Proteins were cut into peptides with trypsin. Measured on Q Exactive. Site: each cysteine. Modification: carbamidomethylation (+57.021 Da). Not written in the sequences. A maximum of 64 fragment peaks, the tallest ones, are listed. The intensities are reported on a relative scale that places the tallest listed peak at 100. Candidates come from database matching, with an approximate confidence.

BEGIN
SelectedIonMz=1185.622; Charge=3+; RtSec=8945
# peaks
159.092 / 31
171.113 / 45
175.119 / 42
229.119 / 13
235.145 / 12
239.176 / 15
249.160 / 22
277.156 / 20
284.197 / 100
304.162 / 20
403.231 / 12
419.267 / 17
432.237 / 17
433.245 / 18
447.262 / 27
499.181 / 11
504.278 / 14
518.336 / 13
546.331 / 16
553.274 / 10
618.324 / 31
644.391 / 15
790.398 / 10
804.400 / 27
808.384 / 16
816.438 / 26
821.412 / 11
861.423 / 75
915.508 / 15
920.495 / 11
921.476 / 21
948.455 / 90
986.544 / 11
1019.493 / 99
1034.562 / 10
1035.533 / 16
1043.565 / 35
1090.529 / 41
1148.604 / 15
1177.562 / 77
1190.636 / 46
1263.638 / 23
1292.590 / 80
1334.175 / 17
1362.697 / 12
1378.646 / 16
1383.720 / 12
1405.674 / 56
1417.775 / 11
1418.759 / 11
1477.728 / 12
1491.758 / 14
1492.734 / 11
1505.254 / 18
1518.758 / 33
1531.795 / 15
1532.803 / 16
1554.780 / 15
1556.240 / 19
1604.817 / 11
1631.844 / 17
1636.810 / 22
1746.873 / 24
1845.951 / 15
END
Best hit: GILYVDEVNLLDDHLVDILLDSAASGWNTVER [99%]
PTMs: none
Elemental formula: C158H248N40O53
Backbone bonds with an ion: 22 of 31
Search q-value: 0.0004
Order not shown by the fragments: G1-I2, D6-E7, V8-L15
Annotated peaks:
ion	m/z
y1 +R	175.119
y2 +E	304.162
y3 +V	403.231
y4 +T	504.278
y5 +N	618.324
y6 +W	804.400
y7 +G	861.423
y8 +S	948.455
y9 +A	1019.493
y10 +A	1090.529
y11 +S	1177.562
y12 +D	1292.590
y13 +L	1405.674
y14 +L	1518.758
y15 +I	1631.844
y16 +D	1746.873
y17 +V	1845.951
y27^2+	1505.254
y28^2+ +V	1554.780
b2 +GI	171.113
b3 +L	284.197
b4 +Y	447.262
b5 +V	546.331
b7 +DE	790.398
a4	419.267
a5	518.336
int. EV	229.119
int. LY-CO	249.160
int. LY	277.156
imm. W	159.092